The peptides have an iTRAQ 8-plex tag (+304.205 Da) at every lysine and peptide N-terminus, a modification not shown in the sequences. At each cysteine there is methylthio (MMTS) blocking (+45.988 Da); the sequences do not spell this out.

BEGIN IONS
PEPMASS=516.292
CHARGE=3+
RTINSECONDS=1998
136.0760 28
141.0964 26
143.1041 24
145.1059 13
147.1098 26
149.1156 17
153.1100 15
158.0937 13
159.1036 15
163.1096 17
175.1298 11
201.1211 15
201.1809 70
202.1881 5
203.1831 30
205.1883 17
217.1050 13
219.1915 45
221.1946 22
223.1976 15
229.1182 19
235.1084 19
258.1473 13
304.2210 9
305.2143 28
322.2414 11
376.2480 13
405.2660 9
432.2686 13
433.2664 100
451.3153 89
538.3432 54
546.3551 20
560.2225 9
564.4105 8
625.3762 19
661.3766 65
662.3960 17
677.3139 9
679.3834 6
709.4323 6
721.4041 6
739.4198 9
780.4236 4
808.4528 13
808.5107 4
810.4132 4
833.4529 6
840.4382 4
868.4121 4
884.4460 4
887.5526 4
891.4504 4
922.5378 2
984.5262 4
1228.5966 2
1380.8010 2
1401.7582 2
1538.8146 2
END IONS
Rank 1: QLDFNSSK (confidence 0.99)
Mods: only the fixed ones
Chemical formula: C54[13C]14H111N17[15N]2O21
Intensity explained: 36%
Bond coverage: 7 of 7
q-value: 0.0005
Order taken from the database: none
Fragment assignments:
* 433.27 = b1
* 451.32 = y1
* 661.38 = b3
* 538.34 = y2
* 546.36 = b2
* 625.38 = y3
* 808.45 = b4
* 739.42 = y4
* 405.27 = a1
* 721.40 = y4-H2O

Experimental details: Taxonomy: Homo sapiens. The protease here was trypsin. MS instrument: TripleTOF 5600.